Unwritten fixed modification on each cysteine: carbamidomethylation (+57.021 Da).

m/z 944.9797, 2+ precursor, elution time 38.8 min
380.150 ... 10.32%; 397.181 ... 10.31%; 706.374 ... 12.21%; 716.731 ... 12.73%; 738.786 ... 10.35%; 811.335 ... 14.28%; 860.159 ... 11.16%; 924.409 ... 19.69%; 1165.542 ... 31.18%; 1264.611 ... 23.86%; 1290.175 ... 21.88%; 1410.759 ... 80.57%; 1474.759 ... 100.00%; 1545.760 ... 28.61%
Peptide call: NAAGTPLVQILSM(+15.99)SEGER - 90%
Modifications: oxidation on M13
Theoretical neutral mass: 1887.9360 Da
Precursor error: +4.7 ppm
Backbone bonds with an ion: 5 of 17
Precursor neutral mass: 1887.945 Da
Fragment ions: b5-H2O (397.181), y7 (811.335), y8 (924.409), y10 (1165.542), y11 (1264.611), y13-CH4SO (1410.759), y13 (1474.759)

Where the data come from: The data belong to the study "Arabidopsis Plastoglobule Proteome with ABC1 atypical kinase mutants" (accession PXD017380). Species of origin: Arabidopsis thaliana. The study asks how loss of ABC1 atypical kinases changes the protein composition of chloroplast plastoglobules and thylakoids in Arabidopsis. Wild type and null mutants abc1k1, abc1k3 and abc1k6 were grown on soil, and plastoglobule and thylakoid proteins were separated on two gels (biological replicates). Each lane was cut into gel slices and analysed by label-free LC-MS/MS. The sample: strain: Col-0; time: 2.5 weeks growth; medium: soil, 16 hour photoperiod. The protease used was trypsin. The mass spectrometer was Q Exactive.